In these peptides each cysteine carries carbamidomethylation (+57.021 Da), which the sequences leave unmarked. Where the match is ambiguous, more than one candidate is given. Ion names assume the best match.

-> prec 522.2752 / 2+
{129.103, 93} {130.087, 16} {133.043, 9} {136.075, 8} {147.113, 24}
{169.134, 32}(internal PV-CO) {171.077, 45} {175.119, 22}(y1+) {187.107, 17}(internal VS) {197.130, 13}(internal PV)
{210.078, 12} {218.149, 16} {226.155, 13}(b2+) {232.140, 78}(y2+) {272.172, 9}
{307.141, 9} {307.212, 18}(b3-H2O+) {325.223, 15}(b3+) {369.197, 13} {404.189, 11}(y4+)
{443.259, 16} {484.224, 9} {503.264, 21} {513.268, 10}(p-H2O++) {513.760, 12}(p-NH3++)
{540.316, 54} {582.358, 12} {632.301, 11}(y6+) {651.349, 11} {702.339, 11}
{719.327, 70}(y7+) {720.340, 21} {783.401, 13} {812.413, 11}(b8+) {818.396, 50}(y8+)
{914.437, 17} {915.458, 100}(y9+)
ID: KPVSEVGDGR (0.99)
Chemical formula: C43H74N14O16
Precursor mass error: -4.7 ppm
Intensity explained: 52%
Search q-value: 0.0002
Source protein: Titin (Ttn, A0A8I5ZUN3)
Position in protein: 29303-29312
Order not shown by the fragments: E5-V6, G7-D8

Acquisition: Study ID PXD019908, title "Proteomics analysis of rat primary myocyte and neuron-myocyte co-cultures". The sample was taken from Rattus norvegicus. Sample details: material: neonatal cardiomyocyte and sympathetic neuron co-culture cells; treatment: co-culture with sympathetic stellate neurons. The peptides result from digestion with trypsin. MS used: Q Exactive.